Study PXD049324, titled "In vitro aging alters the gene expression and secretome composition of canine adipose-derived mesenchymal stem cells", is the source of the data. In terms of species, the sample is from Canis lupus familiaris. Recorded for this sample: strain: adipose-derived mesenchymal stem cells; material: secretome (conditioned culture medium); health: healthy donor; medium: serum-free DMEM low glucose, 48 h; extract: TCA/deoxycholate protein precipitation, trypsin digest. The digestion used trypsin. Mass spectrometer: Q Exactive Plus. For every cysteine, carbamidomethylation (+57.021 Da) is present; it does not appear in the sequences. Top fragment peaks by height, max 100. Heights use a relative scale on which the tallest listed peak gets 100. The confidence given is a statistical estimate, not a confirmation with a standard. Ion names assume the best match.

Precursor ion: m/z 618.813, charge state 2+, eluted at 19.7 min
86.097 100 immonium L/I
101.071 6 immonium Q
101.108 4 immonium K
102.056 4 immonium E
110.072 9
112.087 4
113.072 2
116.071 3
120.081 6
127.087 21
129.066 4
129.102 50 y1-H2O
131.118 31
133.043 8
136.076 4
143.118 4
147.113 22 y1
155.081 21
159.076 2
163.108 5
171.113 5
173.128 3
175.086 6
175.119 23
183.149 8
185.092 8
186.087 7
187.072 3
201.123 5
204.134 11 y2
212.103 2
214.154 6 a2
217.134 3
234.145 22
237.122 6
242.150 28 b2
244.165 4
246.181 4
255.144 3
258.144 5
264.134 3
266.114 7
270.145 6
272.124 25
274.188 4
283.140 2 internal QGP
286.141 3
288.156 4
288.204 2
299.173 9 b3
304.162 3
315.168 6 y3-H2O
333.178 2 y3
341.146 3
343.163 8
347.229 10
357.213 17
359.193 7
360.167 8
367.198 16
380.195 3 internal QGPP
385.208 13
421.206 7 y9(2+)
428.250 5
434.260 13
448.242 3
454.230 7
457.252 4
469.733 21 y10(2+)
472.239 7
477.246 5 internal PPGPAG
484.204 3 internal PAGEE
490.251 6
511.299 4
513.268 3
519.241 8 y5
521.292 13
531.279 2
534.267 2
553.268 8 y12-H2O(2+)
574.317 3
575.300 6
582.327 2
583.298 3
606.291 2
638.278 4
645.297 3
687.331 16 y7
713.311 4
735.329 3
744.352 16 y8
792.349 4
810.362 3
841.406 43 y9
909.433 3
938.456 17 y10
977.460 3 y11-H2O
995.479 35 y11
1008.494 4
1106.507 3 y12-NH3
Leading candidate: IQGPPGPAGEEGK
Est. probability: 0.99
Formula: C53H85N15O19
Share of listed intensity explained: 47%
Backbone bonds with an ion: 9 of 12
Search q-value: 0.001
Measured neutral mass: 1235.611 Da
Cleavage: one end was not made by the enzyme
Residues whose order the peaks leave open: I1-Q2, P7-A8, G9-E10